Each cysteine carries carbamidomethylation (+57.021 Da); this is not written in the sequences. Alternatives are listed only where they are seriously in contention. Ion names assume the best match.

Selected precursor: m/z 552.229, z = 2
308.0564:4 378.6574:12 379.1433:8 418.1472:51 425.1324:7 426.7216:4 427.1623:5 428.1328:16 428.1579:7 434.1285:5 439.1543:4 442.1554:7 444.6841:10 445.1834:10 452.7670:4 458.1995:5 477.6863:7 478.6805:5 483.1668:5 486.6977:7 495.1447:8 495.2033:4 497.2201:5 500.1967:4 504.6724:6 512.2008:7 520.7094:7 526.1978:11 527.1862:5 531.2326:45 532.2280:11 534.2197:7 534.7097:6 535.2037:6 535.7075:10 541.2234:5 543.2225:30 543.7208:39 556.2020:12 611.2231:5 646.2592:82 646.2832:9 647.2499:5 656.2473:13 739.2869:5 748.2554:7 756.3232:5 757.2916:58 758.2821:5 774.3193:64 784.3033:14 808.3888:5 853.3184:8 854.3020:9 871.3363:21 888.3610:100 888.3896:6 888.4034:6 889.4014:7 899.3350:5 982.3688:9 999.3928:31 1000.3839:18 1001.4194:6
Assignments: 418.15 y2 | 531.23 y3 | 646.26 y4 | 774.32 y5 | 888.36 y6 | 444.68 y6²⁺ | 495.20 y7²⁺ | 458.20 b4 | 757.29 y5-NH3 | 378.66 y5-H2O²⁺ | 871.34 y6-NH3 | 486.70 y7-NH3²⁺ | 556.20 b5-NH3 | 543.22 precursor-H2O²⁺ | 543.72 precursor-NH3²⁺ | 445.18 y6²⁺+i
Possible sequences:
#1 NTNQDIY(+79.97)R: 0.99
Elemental formula: C42H67N14O19P | Calculated monoisotopic mass: 1102.4445 Da | Order not shown by the fragments: Y7-R8

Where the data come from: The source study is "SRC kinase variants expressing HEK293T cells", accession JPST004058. Derived from Homo sapiens. Sample details: strain: HEK293T; material: cell lysate; extract: TiO2 phosphopeptide enrichment. Proteins were cut into peptides with trypsin.